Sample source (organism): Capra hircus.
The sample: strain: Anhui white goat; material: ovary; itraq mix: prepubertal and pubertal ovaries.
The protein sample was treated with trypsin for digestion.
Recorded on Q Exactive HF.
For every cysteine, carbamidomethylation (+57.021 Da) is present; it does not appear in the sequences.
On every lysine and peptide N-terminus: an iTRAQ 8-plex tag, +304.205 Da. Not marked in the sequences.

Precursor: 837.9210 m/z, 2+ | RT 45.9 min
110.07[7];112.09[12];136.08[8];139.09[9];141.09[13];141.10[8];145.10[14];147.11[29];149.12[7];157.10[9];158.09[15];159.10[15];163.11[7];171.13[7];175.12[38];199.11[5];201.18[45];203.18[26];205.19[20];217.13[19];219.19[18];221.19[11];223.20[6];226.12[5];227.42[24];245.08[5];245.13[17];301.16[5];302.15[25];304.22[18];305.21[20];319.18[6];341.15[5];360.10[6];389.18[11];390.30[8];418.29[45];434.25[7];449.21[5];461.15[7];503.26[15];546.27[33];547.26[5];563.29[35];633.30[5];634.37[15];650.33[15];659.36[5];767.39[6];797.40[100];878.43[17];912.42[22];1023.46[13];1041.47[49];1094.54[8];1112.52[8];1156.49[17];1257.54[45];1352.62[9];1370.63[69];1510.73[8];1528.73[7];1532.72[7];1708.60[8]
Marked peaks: 175.12 -> y1+ +R; 563.29 -> y5+; 650.33 -> y6+ +S; 797.40 -> y7+ +F; 912.42 -> y8+ +D; 1041.47 -> y9+ +E; 1156.49 -> y10+ +D; 1257.54 -> y11+ +T; 418.29 -> b1+ +L; 634.37 -> b3+ +TD; 878.43 -> b5+ +ED; 158.09 -> y1-NH3+; 301.16 -> y3-H2O+; 302.15 -> y3-NH3+; 449.21 -> y4-NH3+; 546.27 -> y5-NH3+; 633.30 -> y6-NH3+; 1023.46 -> y9-H2O+; 1094.54 -> b7-H2O+; 390.30 -> a1+; 217.13 -> internal-PF-CO; 245.08 -> internal-DE; 245.13 -> internal-PF; 360.10 -> internal-DED; 389.18 -> internal-SPFG; 461.15 -> internal-TDED; 112.09 -> imm(R-NH3); 305.21 -> whole tag
Proposed peptide: LTDEDFSPFGSR
How sure: strong
Modified residues: only the fixed ones
Theoretical neutral mass: 1673.8204 Da
Precursor mass error: +4.2 ppm
Source protein: FAM21/CAPZIP domain-containing protein (LOC102191770, A0A452ERQ6)
Species: Capra hircus
Order not fixed by the main ion series: P8-S11